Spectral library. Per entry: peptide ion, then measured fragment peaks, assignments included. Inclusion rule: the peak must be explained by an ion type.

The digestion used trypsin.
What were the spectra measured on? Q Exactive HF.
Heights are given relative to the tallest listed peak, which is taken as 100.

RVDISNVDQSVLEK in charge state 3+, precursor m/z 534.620
(129.103 81) (y1-H2O)
(130.087 22) (y1-NH3)
(147.113 31) (y1)
(256.175 8) (b2)
(258.144 17) (y2-H2O)
(276.156 17) (y2)
(313.114 18) (internal DQS-H2O)
(315.164 7) (internal ISN)
(331.123 13) (internal DQS)
(354.178 16) (b3-NH3)
(371.204 100) (b3)
(389.238 33) (y3)
(411.221 7) (y11+++)
(484.287 46) (b4)
(488.313 6) (y4)
(553.309 38) (b5-H2O)
(571.318 26) (b5)
(575.337 15) (y5)
(657.367 33) (a6)
(668.342 9) (b6-NH3)
(685.364 93) (b6)
(703.406 9) (y6)
(818.425 25) (y7)
(899.458 7) (b8)
Assignment confidence: 99%

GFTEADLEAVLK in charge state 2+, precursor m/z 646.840
(120.081 100) (imm. F)
(129.102 19) (y1-H2O)
(130.086 12) (y1-NH3)
(147.112 28) (y1)
(177.102 90) (a2)
(203.102 27) (internal TE-CO)
(205.098 22) (b2)
(213.087 8) (internal TE-H2O)
(229.119 9) (internal DL)
(231.097 20) (internal TE)
(243.131 7) (internal LE)
(260.197 27) (y2)
(288.133 23) (b3-H2O)
(300.155 11) (internal ADL)
(306.144 13) (b3)
(314.168 9) (internal LEA)
(358.161 12) (internal DLE)
(359.264 11) (y3)
(429.199 21) (internal EADL)
(430.301 16) (y4)
(672.429 9) (y6)
(787.451 9) (y7)
(858.485 17) (y8)
Assignment confidence: 99%

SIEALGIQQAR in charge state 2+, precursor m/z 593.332
(173.129 100) (a2)
(175.119 87) (y1)
(183.114 20) (b2-H2O)
(201.124 50) (b2)
(672.378 44) (y6)
(785.457 15) (y7)
(856.509 26) (y8)
(985.547 15) (y9)
Assignment confidence: 98%

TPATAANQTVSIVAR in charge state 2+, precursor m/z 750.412
(141.102 42) (internal PA-CO)
(145.098 41) (internal AT-CO)
(155.082 23) (internal AT-H2O)
(158.092 17) (y1-NH3)
(169.097 77) (internal PA)
(171.113 64) (a2)
(173.093 39) (internal AT)
(173.128 32) (internal TV-CO)
(175.119 100) (y1)
(181.098 18) (b2-H2O)
(199.107 87) (b2)
(201.123 18) (internal TV)
(226.118 45) (internal ATA-H2O)
(244.129 19) (internal ATA)
(252.134 94) (b3-H2O)
(270.145 65) (b3)
(345.224 33) (y3)
(353.183 37) (b4-H2O)
(495.254 19) (b6-H2O)
(545.340 44) (y5)
(644.407 44) (y6)
(745.453 63) (y7)
(873.512 31) (y8)
(970.531 19) (y9-NH3)
(987.566 93) (y9)
(1058.600 94) (y10)
(1129.626 57) (y11)
(1230.664 57) (y12)
(1301.705 51) (y13)
Assignment confidence: 99%